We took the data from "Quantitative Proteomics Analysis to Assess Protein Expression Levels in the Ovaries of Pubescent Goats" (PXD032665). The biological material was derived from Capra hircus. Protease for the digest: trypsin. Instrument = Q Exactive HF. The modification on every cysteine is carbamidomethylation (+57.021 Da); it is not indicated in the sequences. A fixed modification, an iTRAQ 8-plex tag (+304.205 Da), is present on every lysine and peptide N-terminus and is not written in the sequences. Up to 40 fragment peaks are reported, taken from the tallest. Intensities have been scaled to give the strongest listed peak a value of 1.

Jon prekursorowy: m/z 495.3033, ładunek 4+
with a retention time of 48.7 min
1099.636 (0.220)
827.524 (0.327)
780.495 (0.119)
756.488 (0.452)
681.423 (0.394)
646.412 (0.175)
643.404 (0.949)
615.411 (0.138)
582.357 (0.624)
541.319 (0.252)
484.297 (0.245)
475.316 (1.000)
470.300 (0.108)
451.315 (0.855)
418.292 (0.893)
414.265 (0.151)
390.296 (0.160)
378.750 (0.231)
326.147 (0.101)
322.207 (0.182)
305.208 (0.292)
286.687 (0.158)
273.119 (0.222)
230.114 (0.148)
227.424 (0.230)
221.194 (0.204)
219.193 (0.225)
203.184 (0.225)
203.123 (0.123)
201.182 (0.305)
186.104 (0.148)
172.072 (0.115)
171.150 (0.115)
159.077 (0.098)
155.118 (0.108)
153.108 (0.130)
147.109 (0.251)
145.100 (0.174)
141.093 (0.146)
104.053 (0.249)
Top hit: LGPALATGNVVVMK
How sure: 0.99
Molecular formula: C75[13C]14H156N22[15N]2O23S; Mass error: -3.3 ppm; Cleavages seen: 10 of 13; Protein: aldehyde dehydrogenase (NAD(+)) (ALDH2, A0A8C2RNY7); Position in protein: 199-212; Protein's organism: Capra hircus; Measured neutral mass: 1977.184 Da; Residues whose order the peaks leave open: P3-A4, T7-N9
Assigned peaks: 451.32 y1 | 582.36 y2 | 681.42 y3 | 780.50 y4 | 418.29 b1 | 475.32 b2 | 643.40 b4 | 756.49 b5 | 827.52 b6 | 1099.64 b9 | 390.30 a1 | 615.41 a4 | 159.08 int. TG | 172.07 int. GN | 230.11 int. ATG | 273.12 int. TGN | 104.05 Imm-M